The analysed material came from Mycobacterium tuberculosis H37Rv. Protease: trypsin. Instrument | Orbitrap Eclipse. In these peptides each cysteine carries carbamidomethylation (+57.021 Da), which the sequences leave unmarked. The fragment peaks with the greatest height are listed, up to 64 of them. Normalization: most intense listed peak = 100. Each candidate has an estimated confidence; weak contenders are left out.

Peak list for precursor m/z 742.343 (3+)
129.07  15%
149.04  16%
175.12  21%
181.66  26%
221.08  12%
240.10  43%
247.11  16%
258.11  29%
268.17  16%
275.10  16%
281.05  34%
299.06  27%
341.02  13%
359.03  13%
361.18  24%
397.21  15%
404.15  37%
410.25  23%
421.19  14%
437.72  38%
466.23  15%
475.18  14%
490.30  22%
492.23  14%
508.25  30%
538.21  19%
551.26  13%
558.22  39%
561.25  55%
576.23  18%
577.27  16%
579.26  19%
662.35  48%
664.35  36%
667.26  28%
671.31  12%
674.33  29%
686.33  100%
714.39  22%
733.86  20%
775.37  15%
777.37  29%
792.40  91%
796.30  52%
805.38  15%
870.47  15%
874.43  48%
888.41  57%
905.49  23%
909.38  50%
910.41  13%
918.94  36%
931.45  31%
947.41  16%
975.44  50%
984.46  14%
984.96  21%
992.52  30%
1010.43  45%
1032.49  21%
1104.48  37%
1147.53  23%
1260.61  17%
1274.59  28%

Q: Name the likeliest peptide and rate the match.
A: {"EQMPQDHVIDTGPDGDTTLR": "99%"}

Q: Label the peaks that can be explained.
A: [(175.12, "y1"), (240.10, "b2-H2O"), (258.11, "b2"), (437.72, "y8++"), (466.23, "y9++"), (490.30, "y4"), (577.27, "int PQDHV"), (662.35, "y6"), (777.37, "y7"), (874.43, "y8"), (918.94, "y17++"), (931.45, "y9"), (947.41, "b8-H2O"), (984.46, "y18++"), (984.96, "y18++ iso1"), (1032.49, "y10"), (1147.53, "y11"), (1260.61, "y12")]

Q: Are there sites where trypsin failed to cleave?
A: None were missed.

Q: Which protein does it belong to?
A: Peptide synthetase MbtE (Peptide synthase) (mbtE, I6Y0L1), residues 1376 to 1395.